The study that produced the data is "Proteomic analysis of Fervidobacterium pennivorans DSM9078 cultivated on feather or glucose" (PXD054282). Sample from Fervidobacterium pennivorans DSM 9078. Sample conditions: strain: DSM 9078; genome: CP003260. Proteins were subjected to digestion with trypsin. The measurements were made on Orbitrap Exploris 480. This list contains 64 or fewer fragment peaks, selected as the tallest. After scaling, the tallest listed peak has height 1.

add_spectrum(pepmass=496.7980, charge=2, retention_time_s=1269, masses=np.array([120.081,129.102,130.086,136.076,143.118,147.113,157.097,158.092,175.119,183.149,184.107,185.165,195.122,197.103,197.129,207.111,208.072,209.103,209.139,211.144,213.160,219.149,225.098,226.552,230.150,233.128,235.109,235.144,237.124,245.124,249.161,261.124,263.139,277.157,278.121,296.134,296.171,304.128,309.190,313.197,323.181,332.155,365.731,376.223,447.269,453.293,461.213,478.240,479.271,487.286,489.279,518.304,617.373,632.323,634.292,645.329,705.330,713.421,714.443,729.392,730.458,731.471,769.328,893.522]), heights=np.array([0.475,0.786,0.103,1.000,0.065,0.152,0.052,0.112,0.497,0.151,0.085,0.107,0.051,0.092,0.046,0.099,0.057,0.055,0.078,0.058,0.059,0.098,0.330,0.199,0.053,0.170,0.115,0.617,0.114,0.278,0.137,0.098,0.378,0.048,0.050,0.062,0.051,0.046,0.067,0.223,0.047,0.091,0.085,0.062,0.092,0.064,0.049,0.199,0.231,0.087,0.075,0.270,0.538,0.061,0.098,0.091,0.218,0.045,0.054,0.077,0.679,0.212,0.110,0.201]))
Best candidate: VYIVNTKR, probability 0.99
Mods: none | Elemental formula: C45H77N13O12 | Precursor error: -0.0 ppm | Intensity explained: 45% | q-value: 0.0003 | Source protein: Uncharacterized protein (Ferpe_0376, H9UAH3) | Position in protein: 84-91 | Organism: Fervidobacterium pennivorans | Neutral mass: 991.581 Da | Order not fixed by the main ion series: N5-K7
Peak annotations: {"imm. Y": 136.08, "y1-NH3": 158.09, "y1": 175.12, "internal-IV-CO": 185.17, "internal-IV": 213.16, "internal-TK": 230.15, "a2": 235.14, "internal-YI-CO": 249.16, "b2": 263.14, "internal-YI": 277.16, "y5^2": 309.19, "y6^2": 365.73, "b3": 376.22, "y7^2": 447.27, "y4": 518.30, "y5": 617.37, "y6": 730.46, "y7": 893.52}